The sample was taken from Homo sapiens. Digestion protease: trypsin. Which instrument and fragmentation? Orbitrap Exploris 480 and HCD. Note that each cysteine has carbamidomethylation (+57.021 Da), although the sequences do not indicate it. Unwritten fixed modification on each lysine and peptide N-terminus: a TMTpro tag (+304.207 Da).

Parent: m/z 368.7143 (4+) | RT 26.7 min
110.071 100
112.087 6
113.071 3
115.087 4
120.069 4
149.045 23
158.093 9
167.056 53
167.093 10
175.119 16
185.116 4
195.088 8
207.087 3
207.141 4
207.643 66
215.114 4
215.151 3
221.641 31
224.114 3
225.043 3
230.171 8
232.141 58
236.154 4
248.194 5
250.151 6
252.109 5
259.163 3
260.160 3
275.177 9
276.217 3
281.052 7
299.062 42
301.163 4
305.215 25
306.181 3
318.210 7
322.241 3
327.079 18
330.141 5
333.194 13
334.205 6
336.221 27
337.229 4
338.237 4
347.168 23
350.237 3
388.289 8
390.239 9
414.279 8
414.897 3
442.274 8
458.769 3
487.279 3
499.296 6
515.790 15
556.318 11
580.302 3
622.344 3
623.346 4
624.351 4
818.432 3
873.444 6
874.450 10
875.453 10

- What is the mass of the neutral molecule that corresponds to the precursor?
  1470.828 Da, from (m/z − 1.00728) × 4.

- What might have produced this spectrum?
  HGGHKN[Deamidated]GR, probability 99%

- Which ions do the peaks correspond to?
  * 110.071 = Imm-H
* 112.087 = Imm-R-NH3
* 158.093 = y1-NH3
* 167.093 = GH-CO internal
* 175.119 = y1
* 195.088 = GH internal
* 215.114 = y2-NH3
* 221.641 = b1 2+
* 232.141 = y2
* 250.151 = b2 2+
* 252.109 = GGH internal
* 305.215 = cleaved tag
* 306.181 = y5 3+
* 330.141 = y3-NH3
* 347.168 = y3
* 390.239 = y4 2+
* 414.279 = a1
* 442.274 = b1
* 458.769 = y5 2+
* 487.279 = y6 2+
* 499.296 = b2
* 515.790 = y7 2+
* 556.318 = b3

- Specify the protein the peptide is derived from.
  Aspartyl/asparaginyl beta-hydroxylase (ASPH, Q12797), residues 38 to 45.

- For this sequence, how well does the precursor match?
  From the calculated m/z, 368.7148, an error of -1.4 ppm follows.

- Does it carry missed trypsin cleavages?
  Yes; the enzyme missed 1, after K5.

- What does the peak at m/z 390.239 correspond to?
  mz=390.239; ion=y4 2+; description=the last 4 residues (KNGR), charge 2+